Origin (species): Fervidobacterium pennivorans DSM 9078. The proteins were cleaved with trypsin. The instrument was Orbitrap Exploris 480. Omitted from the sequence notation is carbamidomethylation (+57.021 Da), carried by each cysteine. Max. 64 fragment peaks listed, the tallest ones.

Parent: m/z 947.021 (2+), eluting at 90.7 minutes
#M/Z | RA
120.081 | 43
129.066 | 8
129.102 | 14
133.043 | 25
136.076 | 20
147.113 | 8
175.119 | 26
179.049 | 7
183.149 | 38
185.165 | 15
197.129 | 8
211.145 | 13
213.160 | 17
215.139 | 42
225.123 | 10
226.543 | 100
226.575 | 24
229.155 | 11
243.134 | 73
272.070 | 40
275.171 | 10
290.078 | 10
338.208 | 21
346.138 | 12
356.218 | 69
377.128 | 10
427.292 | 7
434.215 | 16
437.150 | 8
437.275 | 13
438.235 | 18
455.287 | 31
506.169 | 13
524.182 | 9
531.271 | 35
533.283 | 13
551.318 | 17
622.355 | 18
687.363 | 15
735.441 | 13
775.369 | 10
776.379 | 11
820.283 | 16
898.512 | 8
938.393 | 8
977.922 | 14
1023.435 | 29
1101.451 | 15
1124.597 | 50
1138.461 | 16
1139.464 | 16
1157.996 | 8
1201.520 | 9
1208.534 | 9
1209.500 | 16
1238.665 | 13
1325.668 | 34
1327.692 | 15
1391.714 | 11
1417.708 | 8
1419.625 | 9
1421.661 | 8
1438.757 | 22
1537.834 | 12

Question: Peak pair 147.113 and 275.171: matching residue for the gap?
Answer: The gap equals 128.058 and corresponds to glutamine (Q), which has a residue mass of 128.059.

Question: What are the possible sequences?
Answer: EILVISNPEYLALYQK (very high)

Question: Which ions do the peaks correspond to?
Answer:
y1-H2O: 129.10
imm. Y: 136.08
y1: 147.11
a2: 215.14
b2-H2O: 225.12
b2: 243.13
y2: 275.17
b3-H2O: 338.21
b3: 356.22
a4: 427.29
b4-H2O: 437.28
y3: 438.24
b4: 455.29
y4: 551.32
y5: 622.36
y6: 735.44
y9: 1124.60
y11: 1325.67
y12: 1438.76
y13: 1537.83

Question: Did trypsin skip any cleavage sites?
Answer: No missed cleavages.